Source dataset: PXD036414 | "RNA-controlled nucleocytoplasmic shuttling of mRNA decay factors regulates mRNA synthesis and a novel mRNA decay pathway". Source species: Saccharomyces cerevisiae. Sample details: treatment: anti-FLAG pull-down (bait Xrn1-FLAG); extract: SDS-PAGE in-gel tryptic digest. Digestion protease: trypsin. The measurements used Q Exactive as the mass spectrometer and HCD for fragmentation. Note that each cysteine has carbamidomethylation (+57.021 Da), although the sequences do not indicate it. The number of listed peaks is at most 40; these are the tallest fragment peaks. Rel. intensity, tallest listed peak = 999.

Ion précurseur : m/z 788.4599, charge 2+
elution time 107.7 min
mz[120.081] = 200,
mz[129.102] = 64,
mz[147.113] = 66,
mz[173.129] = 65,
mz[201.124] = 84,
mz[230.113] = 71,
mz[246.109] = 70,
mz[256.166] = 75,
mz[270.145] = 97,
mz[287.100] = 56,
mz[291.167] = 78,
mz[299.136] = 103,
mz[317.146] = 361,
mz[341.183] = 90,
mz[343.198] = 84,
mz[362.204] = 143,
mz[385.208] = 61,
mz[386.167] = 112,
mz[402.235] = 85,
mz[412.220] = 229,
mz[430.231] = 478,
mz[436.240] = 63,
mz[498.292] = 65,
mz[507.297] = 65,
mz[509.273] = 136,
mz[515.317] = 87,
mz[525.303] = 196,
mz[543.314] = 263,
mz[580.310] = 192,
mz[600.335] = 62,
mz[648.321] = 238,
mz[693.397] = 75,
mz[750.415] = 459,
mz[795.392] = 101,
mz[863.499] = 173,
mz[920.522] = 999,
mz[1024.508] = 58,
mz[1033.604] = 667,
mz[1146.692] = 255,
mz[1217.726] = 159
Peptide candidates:
- ISSAAILGLGIAFAGSK (prob. 99%)
PTMs: none
Elemental formula: C72H122N18O21
Precursor error: +1.3 ppm
Explained intensity: 86%
Taxon: Saccharomyces cerevisiae
Measured neutral mass: 1574.905 Da
Identified fragments:
* 147.113 = y1
* 291.167 = y3
* 362.204 = y4
* 509.273 = y5
* 580.310 = y6
* 693.397 = y7
* 750.415 = y8
* 863.499 = y9
* 920.522 = y10
* 1033.604 = y11
* 1146.692 = y12
* 1217.726 = y13
* 201.124 = b2
* 430.231 = b5
* 543.314 = b6
* 129.102 = y1-H2O
* 270.145 = b3-H2O
* 341.183 = b4-H2O
* 412.220 = b5-H2O
* 525.303 = b6-H2O
* 173.129 = a2
* 402.235 = a5
* 515.317 = a6
* 230.113 = int. SAA
* 246.109 = int. SSA
* 256.166 = int. AAI
* 317.146 = int. SSAA
* 343.198 = int. SAAI
* 120.081 = imm F